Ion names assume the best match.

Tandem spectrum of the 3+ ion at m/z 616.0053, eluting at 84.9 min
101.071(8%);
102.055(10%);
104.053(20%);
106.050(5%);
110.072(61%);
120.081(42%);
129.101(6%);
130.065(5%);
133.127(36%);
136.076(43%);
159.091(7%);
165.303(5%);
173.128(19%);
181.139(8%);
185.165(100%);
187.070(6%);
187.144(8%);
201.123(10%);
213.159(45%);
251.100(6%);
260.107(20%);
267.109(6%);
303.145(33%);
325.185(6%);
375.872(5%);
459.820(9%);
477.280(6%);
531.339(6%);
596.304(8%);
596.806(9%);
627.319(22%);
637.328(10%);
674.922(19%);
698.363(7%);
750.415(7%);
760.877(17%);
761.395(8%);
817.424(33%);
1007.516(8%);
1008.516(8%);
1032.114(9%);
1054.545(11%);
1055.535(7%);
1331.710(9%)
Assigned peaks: 185.165 a2, 110.072 immonium H, 213.159 b2, 120.081 immonium F, 817.424 y14²⁺, 303.145 y2, 627.319 y5, 173.128 LS-CO internal, 760.877 y13²⁺, 1054.545 y9, 201.123 LS internal, 102.055 immonium E, 596.806 y10²⁺+i, 596.304 y10²⁺, 698.363 y6, 159.091 immonium W, 267.109 EH internal, 325.185 PNL internal
Possible sequences:
* VLLSLEHGLWAPNLHF (probable)
Modified residues: none; Formula: C89H132N22O21; Backbone bonds with an ion: 7 of 15; Protein: Fatty acid synthase (FASN, P49327); Position in protein: 344-359; Species: Homo sapiens; Residues the ladder does not order: V1-L2, S4-E6, G8-W10, P12-L14, H15-F16

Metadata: Taxon: Homo sapiens. The sample: extract: diGly (K-epsilon-GG) ubiquitin remnant enrichment; method: triplex SILAC (light/medium/heavy), basic reversed-phase fractionation, Q Exactive; silac mix: light lenalidomide 1 uM, medium lenalidomide 0.1 uM, heavy DMSO; fraction: 2. Fragmentation = HCD.